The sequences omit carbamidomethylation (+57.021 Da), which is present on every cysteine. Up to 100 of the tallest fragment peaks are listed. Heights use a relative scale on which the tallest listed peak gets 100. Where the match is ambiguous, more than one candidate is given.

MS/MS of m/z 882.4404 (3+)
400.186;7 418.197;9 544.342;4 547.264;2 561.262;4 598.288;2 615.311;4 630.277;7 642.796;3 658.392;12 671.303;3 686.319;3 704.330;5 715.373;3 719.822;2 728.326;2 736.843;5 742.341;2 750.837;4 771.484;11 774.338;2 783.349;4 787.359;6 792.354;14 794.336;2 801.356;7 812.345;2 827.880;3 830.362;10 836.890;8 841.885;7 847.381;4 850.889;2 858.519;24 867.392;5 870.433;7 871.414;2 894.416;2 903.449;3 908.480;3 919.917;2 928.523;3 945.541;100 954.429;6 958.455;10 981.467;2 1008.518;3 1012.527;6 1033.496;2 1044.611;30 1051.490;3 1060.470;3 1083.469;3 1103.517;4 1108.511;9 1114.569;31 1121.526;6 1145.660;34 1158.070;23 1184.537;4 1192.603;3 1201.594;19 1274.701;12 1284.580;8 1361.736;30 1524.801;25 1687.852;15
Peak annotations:
544.34,y(5)
658.39,y(6) +N
771.48,y(7) +L
858.52,y(8) +S
945.54,y(9) +S
1044.61,y(10) +V
1145.66,y(11) +T
1274.70,y(12) +E
1361.74,y(13) +S
1524.80,y(14) +Y
1687.85,y(15) +Y
908.48,y(16)²⁺ +K
1008.52,y(18)²⁺ +AE
1114.57,y(20)²⁺ +PD
1158.07,y(21)²⁺ +S
1201.59,y(22)²⁺ +S
418.20,b(4)
630.28,b(6) +PD
830.36,b(8) +AE
958.46,b(9) +K
1121.53,b(10) +Y
561.26,b(10)²⁺
1284.58,b(11) +Y
642.80,b(11)²⁺
686.32,b(12)²⁺ +S
750.84,b(13)²⁺ +E
801.36,b(14)²⁺ +T
850.89,b(15)²⁺ +V
894.42,b(16)²⁺ +S
1051.49,b(19)²⁺ +SLN
1108.51,b(20)²⁺ +N
928.52,y(9)-NH3
1192.60,y(22)-H2O²⁺
400.19,b(4)-H2O
812.35,b(8)-H2O
1103.52,b(10)-H2O
792.35,b(14)-H2O²⁺
841.89,b(15)-H2O²⁺
704.33,int PDAEKY
Matches:
#1 S(+27.99)KSSPDAEKYYSETVSSLNNVLAK | weak
#2 (+27.99)-SKSSPDAEKYYSETVSSLNNVLAK | very weak
Positional isomers that this scan does not fully resolve.
Precursor neutral mass: 2644.299 Da

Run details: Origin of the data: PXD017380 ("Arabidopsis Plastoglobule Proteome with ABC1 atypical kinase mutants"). Origin (species): Arabidopsis thaliana. Experimental condition: strain: Col-0; time: 2.5 weeks growth; medium: soil, 16 hour photoperiod. Peptides were produced with trypsin as the protease. The spectra were recorded on Q Exactive.